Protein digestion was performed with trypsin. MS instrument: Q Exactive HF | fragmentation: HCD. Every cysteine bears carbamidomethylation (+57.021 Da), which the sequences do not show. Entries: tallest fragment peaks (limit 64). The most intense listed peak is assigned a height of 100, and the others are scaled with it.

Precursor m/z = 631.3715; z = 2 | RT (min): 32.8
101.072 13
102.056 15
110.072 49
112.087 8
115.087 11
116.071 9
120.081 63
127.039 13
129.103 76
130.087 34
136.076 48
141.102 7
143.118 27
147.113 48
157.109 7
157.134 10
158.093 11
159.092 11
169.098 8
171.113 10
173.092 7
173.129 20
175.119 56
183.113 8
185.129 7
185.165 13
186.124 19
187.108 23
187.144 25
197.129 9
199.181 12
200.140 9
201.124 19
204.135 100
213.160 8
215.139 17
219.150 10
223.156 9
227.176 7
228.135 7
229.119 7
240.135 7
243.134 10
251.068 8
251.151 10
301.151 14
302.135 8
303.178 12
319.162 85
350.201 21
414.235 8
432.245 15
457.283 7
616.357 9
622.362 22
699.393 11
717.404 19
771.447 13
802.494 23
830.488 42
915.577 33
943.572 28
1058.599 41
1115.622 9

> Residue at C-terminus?
It is lysine (K).

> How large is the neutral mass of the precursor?
By the relation M = (m/z − 1.00728) × 2, M is 1260.728 Da.

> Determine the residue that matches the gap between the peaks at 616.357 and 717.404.
It works out to 101.047, which fits threonine (T) (residue mass 101.048).

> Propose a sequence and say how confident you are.
RFVNVTLIN(deam)GK
Probability: 99%

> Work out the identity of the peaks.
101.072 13 unassigned
102.056 15 unassigned
110.072 49 unassigned
112.087 8 imm(R-17)
115.087 11 unassigned
116.071 9 unassigned
120.081 63 imm(F)
127.039 13 unassigned
129.103 76 y1-18
130.087 34 y1-17
136.076 48 unassigned
141.102 7 unassigned
143.118 27 unassigned
147.113 48 y1
157.109 7 unassigned
157.134 10 unassigned
158.093 11 unassigned
159.092 11 unassigned
169.098 8 unassigned
171.113 10 unassigned
173.092 7 unassigned
173.129 20 internal VT-28
175.119 56 unassigned
183.113 8 internal VT-18
185.129 7 unassigned
185.165 13 unassigned
186.124 19 y2-18
187.108 23 y2-17
187.144 25 internal TL-28
197.129 9 internal TL-18
199.181 12 internal LI-28
200.140 9 unassigned
201.124 19 internal VT
204.135 100 y2
213.160 8 unassigned
215.139 17 internal TL
219.150 10 unassigned
223.156 9 unassigned
227.176 7 internal LI
228.135 7 unassigned
229.119 7 internal IN(deam)
240.135 7 unassigned
243.134 10 unassigned
251.068 8 unassigned
251.151 10 unassigned
301.151 14 y3-18
302.135 8 y3-17
303.178 12 unassigned
319.162 85 y3
350.201 21 b6-18(2+)
414.235 8 y4-18
432.245 15 y4
457.283 7 unassigned
616.357 9 b5
622.362 22 parent-18(2+)
699.393 11 b6-18
717.404 19 b6
771.447 13 unassigned
802.494 23 a7
830.488 42 b7
915.577 33 a8
943.572 28 b8
1058.599 41 b9
1115.622 9 b10

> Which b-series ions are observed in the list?
b5, b6, b7, b8, b9 and b10.